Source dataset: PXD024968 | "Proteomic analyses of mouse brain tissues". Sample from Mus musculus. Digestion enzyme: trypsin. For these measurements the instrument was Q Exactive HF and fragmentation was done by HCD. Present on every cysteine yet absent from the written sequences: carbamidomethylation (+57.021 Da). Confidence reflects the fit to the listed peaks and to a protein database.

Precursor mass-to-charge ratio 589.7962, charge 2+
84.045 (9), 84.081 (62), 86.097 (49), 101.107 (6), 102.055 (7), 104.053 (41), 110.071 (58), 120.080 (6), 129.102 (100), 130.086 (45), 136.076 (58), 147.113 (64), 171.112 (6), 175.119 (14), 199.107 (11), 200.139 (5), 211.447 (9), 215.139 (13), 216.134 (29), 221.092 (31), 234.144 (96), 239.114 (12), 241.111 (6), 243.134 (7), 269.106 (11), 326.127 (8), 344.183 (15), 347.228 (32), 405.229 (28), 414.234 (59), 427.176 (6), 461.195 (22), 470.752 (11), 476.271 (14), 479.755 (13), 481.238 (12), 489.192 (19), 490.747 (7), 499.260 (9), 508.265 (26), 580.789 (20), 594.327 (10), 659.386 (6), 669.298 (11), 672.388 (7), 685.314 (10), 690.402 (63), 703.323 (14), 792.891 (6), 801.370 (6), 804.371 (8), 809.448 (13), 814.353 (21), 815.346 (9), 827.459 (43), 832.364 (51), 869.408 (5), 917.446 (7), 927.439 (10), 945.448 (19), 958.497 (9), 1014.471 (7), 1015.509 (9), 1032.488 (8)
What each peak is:
84.045  immonium E-H2O
84.081  immonium K-NH3
86.097  immonium L/I
101.107  immonium K
102.055  immonium E
104.053  immonium M
110.071  immonium H
129.102  y1-H2O
130.086  y1-NH3
136.076  immonium Y
147.113  y1
215.139  internal TL
216.134  y2-H2O
221.092  b2
234.144  y2
239.114  internal HT
241.111  internal MH-CO
243.134  internal LE
269.106  internal MH
326.127  internal GMH
344.183  internal TLE
347.228  y3
405.229  y7-H2O²⁺
414.234  y7²⁺
427.176  internal GMHT
461.195  a4
470.752  y8-H2O²⁺
476.271  y4
479.755  y8²⁺
481.238  internal HTLE
489.192  b4
499.260  y9-H2O²⁺
508.265  y9²⁺
580.789  precursor-H2O²⁺
672.388  y6-H2O
685.314  b6-H2O
690.402  y6
703.323  b6
804.371  a7
809.448  y7-H2O
814.353  b7-H2O
827.459  y7
832.364  b7
927.439  b8-H2O
945.448  b8
958.497  y8
1014.471  b9-H2O
1032.488  b9
What it could be:
  YGMHTLEISK (very strong, 99%)
Mods: none
Formula: C52H83N13O16S
Precursor error: -1.9 ppm
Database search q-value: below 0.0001
From protein: Myomesin-1 (Myom1, Q62234)
Residues: 313-322
Measured neutral mass: 1177.578 Da